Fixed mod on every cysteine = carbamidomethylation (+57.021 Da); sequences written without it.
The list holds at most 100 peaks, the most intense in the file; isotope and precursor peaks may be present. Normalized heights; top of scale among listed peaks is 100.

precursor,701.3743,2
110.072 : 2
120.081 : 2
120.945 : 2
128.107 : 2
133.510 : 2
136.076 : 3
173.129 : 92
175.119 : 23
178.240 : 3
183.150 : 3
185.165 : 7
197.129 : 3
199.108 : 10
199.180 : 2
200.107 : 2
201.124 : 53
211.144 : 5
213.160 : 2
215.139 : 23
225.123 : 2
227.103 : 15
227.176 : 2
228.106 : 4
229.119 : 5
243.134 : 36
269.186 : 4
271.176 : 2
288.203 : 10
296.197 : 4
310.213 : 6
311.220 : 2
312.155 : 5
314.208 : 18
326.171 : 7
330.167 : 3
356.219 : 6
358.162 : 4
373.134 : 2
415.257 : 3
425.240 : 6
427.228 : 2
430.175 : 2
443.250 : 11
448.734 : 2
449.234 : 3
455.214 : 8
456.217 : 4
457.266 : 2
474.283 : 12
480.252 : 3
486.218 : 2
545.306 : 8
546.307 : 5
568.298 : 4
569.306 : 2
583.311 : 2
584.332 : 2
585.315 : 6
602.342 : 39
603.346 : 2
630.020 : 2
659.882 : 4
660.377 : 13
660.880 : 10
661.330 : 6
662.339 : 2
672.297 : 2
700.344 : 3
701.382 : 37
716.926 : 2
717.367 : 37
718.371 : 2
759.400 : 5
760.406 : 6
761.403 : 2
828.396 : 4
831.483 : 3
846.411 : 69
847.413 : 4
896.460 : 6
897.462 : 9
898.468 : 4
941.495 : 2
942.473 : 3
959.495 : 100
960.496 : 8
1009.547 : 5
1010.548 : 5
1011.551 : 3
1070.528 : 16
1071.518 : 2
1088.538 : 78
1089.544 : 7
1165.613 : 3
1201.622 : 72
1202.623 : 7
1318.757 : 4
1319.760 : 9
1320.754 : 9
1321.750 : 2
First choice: SILELEDQWIR, probability 0.99
Elemental formula: C63H100N16O20
Intensity explained: 72%
Residues the ladder does not order: S1-I2
Assigned peaks:
m/z 959.50: y7
m/z 173.13: a2
m/z 1088.54: y8
m/z 1201.62: y9
m/z 846.41: y6
m/z 201.12: b2
m/z 602.34: y4
m/z 717.37: y5
m/z 243.13: internal-LE
m/z 215.14: internal-LE-28
m/z 175.12: y1
m/z 314.21: b3
m/z 1070.53: y8-18
m/z 474.28: y3
m/z 443.25: b4
m/z 288.20: y2
m/z 960.50: y7 iso1
m/z 1089.54: y8 iso1
m/z 1202.62: y9 iso1
m/z 425.24: b4-18
m/z 585.32: y4-17
m/z 356.22: internal-ILE
m/z 847.41: y6 iso1
m/z 828.40: y6-18
m/z 358.16: internal-LED
m/z 296.20: b3-18
m/z 480.25: y7^2
m/z 415.26: a4
m/z 942.47: y7-17
m/z 1071.52: y8-17
m/z 199.18: internal-IL-28
m/z 718.37: y5 iso1
m/z 227.18: internal-IL
m/z 225.12: internal-LE-18
m/z 584.33: y4-18
m/z 486.22: internal-LEDQ
m/z 430.18: internal-DQW
m/z 603.35: y4 iso1
m/z 373.13: internal-EDQ
m/z 271.18: y2-17

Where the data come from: The sample was prepared from Moorella thermoacetica ATCC 39073. Experimental condition: strain: ATCC 39073. Proteins were proteolysed with trypsin. The peptide ions were fragmented by HCD; the mass spectrometer was Orbitrap Fusion Lumos.